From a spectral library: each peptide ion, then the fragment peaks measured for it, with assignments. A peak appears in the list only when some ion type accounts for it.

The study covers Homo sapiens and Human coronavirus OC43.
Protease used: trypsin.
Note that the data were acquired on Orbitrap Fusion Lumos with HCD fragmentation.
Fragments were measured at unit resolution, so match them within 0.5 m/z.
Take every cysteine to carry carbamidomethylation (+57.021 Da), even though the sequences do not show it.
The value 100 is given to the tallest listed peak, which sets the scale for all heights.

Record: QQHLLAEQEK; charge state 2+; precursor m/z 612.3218
1060.52 / 2 <b9-NH3+>, 1059.60 / 2 <b9-H2O+>, 968.84 / 4 <y8+ 13C>, 967.66 / 15 <y8+>, 931.46 / 2 <b8-NH3+>, 830.65 / 14 <y7+>,
820.35 / 2 <b7+>, 802.45 / 3 <b7-H2O+>, 718.53 / 4 <y6+ 13C>, 717.38 / 21 <y6+>, 674.31 / 4 <b6-NH3+>, 603.73 / 100 <precursor-H2O++>,
602.33 / 4 <b5-H2O+>, 586.33 / 2 <y5-H2O+>, 534.22 / 2 <y4+ 13C>, 533.22 / 4 <y4+>, 515.22 / 3 <y4-H2O+>, 507.26 / 3 <b4+>,
491.13 / 2 <b4-NH3+ 13C>, 490.28 / 8 <b4-NH3+>, 489.31 / 4 <b4-H2O+>, 484.42 / 17 <y8++>, 394.20 / 5 <b3+>, 387.24 / 3 <y3-NH3+>,
377.18 / 10 <b3-NH3+>, 376.22 / 3 <b3-H2O+>, 276.25 / 5 <y2+>, 258.21 / 7 <y2-H2O+>, 257.17 / 3 <b2+>, 239.18 / 7 <b2-H2O+>,
147.17 / 8 <y1+>, 129.21 / 5 <y1-H2O+>
Confidence in the match: near certain, 99%

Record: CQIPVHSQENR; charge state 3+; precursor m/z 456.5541
966.49 / 19 <y8+>, 869.30 / 11 <y7+>, 771.26 / 18 <y6+ 13C>, 770.34 / 32 <y6+>, 634.26 / 21 <y5+ 13C>, 633.34 / 79 <y5+>,
546.18 / 16 <y4+>, 540.69 / 25 <y9++ or b9++>, 483.92 / 89 <y8++>, 474.90 / 25 <y8-H2O++>, 450.91 / 14 <precursor-H2O+++>, 435.40 / 16 <y7++>,
402.34 / 15 <b3+>, 385.81 / 100 <y6++>, 376.86 / 35 <y6-H2O++>, 359.24 / 35 <b6-H2O++>, 323.20 / 17 <y8+++>, 289.20 / 42 <y2+ or b2+>,
272.16 / 18 <y2-NH3+ or b2-NH3+>, 175.04 / 17 <y1+>, 133.02 / 29 <a1+>
Confidence in the match: near certain, 99%

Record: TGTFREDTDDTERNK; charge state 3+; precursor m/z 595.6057
1023.58 / 22 <b9+>, 978.56 / 8 <y8+>, 878.51 / 7 <y7+ 13C>, 877.47 / 15 <y7+>, 842.67 / 100 <y14++>, 820.17 / 21 <b14++>,
814.12 / 69 <y13++>, 807.41 / 30 <b7+>, 762.42 / 33 <y6+>, 689.99 / 10 <y11++>, 647.55 / 31 <y5+>, 589.84 / 93 <precursor-H2O+++>,
569.65 / 8 <b10++>, 563.45 / 8 <b5+>, 562.05 / 15 <y14+++>, 560.76 / 15 <b10-H2O++>, 546.34 / 20 <y4+>, 543.04 / 27 <y13+++>,
489.92 / 29 <y8++>, 439.33 / 7 <y7++>, 417.26 / 11 <y3+>, 395.33 / 8 <b7-H2O++>, 381.97 / 32 <y6++>, 324.36 / 43 <y5++>,
260.29 / 10 <b3+>, 209.28 / 7 <y3++>, 159.13 / 26 <b2+>, 147.21 / 7 <y1+>
Confidence in the match: near certain, 99%

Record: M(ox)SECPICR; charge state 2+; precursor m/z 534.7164
922.59 / 11 <y7+ 13C>, 921.52 / 22 <y7+>, 834.28 / 37 <y6+>, 706.26 / 13 <y5+ 13C>, 705.36 / 59 <y5+>, 546.23 / 21 <y4+ 13C>,
545.25 / 100 <y4+>, 448.37 / 7 <y3+>, 364.17 / 19 <b3+>, 353.36 / 11 <y5++>, 346.21 / 8 <b3-H2O+>, 335.16 / 13 <y2+>,
318.16 / 7 <y2-NH3+>, 273.17 / 17 <y4++>, 235.15 / 29 <b2+>, 217.16 / 8 <b2-H2O+>, 207.08 / 14 <a2+>, 175.10 / 15 <y1+>,
120.18 / 9 <a1+>
Confidence in the match: near certain, 99%